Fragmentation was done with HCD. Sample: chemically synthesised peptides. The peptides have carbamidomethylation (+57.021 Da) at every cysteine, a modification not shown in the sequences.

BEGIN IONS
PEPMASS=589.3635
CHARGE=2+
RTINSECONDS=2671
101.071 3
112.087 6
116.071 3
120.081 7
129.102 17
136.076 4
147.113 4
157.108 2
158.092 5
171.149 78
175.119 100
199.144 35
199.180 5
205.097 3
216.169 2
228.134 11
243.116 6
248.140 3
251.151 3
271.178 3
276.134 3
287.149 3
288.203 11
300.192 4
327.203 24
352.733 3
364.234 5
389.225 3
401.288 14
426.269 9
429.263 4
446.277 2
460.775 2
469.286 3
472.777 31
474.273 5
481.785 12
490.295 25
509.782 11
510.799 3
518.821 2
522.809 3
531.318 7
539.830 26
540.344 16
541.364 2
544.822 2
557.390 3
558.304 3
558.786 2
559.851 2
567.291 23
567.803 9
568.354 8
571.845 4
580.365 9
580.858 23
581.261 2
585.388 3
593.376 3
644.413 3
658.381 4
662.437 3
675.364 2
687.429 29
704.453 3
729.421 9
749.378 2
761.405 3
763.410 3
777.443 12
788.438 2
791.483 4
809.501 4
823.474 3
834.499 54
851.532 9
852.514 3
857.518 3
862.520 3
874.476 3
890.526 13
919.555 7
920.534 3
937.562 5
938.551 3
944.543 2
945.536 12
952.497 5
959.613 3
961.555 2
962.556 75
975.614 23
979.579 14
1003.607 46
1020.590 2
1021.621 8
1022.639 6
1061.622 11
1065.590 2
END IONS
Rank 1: VVQFFRILR
Reliability: very high, 99%
PTMs: none | Chemical formula: C57H92N16O11 | Observed mass: 1176.712 Da | Order not shown by the fragments: none
Matched peaks: y(1) (175.119); y(2) (288.203); y(3) (401.288); y(4) (557.390); y(5) (704.453); y(5)^2+ (352.733); y(6) (851.532); y(6)^2+ (426.269); y(7) (979.579); y(7)^2+ (490.295); y(8)^2+ (539.830); b(2) (199.144); b(3) (327.203); b(4) (474.273); b(6) (777.443); b(6)^2+ (389.225); b(7) (890.526); b(8) (1003.607); y(1)-H2O (157.108); y(1)-NH3 (158.092); y(2)-NH3 (271.178); y(5)-NH3 (687.429); y(6)-NH3 (834.499); y(7)-NH3 (962.556); y(7)-NH3^2+ (481.785); y(8)-NH3 (1061.622); y(8)-NH3^2+ (531.318); a(2) (171.149); a(4) (446.277); a(8) (975.614); p-H2O^2+ (580.365); p-NH3^2+ (580.858); internal VQ (228.134); internal QF-CO (248.140); internal QF (276.134); Q immonium (101.071); R-NH3 immonium (112.087); F immonium (120.081)